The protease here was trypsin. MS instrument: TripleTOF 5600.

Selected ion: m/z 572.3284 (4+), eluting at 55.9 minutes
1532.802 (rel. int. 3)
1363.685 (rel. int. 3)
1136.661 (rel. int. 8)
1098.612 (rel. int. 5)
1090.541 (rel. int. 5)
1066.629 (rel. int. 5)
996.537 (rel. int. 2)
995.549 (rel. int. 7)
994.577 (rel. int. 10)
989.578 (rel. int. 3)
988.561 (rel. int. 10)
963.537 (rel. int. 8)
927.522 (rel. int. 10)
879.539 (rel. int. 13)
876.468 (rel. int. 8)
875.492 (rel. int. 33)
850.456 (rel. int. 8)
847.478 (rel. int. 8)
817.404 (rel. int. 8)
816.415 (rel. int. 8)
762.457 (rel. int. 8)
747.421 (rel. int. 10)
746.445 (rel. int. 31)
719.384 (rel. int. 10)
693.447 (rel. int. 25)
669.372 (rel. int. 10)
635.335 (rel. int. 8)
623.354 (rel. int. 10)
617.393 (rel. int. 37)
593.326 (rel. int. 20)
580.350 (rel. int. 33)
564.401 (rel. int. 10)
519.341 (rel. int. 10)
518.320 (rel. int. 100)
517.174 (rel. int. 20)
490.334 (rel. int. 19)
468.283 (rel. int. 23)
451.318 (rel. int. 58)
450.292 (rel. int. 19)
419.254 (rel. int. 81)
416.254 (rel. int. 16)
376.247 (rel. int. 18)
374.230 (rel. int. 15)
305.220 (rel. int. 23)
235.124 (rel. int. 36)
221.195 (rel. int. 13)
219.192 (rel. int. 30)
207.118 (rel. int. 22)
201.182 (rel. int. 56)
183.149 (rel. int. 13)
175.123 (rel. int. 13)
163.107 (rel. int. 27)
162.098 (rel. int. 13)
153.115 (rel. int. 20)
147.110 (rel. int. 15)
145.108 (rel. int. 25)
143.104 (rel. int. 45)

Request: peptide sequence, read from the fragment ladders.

Precursor m/z = 572.3284, charge = 4+, neutral mass = 2285.284 Da.

y series, reading in from the C-terminus, initial value water plus a proton (19.018):
y1 451.318: +432.300 = K(+304.21)
y2 580.350: +129.032 = E
y3 693.447: +113.097 = L/I
y 1098.612: +405.165 = residues not identified by this step
From the last y ion to the intact peptide (MH+): 1187.68 = residues not identified by this step

b ions, from the N-terminus, starting at a proton (1.007):
b1 419.254: +418.247 = N with the terminal +304.21
b2 518.320: +99.066 = V
b3 617.393: +99.073 = V
b4 746.445: +129.052 = E
b5 875.492: +129.047 = E
b6 988.561: +113.069 = L/I

Given the precursor mass, the b ion at 988.561 and the y ion at 1098.612 break bonds that are 200.13 apart: a gap that could be L/I + S, or T + V

Partial sequence: (itraq8)-NVVEEL[200.13 Da][405.165 Da]LEK(itraq8). Leu and Ile weigh the same, so both are written L.

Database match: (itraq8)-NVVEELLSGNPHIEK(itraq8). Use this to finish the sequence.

200.13 = LS (calculated 200.116)
405.165 = GNPH (calculated 405.176)
Its calculated mass is 2285.284 Da, and the precursor gives 2285.284.

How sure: 0.99
Peak assignments:
  518.320 b2
  419.254 b1
  451.318 y1
  617.393 b3
  580.350 y2
  875.492 b5
  746.445 b4
  693.447 y3
  593.326 y8^2+
  490.334 a2
  988.561 b6
  623.354 y14^3+
  847.478 a5
  876.468 y13-NH3^2+
  1098.612 y7